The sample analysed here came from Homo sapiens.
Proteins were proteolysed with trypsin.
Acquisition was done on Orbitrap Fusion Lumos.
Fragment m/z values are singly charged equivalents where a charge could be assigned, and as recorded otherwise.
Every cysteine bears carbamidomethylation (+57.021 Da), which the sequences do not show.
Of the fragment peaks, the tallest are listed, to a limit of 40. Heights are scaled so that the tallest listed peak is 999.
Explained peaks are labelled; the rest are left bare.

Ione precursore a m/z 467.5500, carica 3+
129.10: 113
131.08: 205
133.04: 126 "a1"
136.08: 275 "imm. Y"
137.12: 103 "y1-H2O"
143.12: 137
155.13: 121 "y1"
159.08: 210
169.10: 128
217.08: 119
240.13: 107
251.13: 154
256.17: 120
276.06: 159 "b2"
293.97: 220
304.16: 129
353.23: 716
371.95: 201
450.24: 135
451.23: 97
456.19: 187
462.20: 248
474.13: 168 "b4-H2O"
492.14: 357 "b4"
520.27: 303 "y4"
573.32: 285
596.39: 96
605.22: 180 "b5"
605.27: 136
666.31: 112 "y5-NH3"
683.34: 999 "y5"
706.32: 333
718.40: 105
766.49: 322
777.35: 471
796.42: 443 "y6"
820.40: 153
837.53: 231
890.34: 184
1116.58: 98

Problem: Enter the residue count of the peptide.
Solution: Length: 11 residues.

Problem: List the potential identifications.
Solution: CDSEILYNNHK[+8.0142]
Confidence: near certain, 99%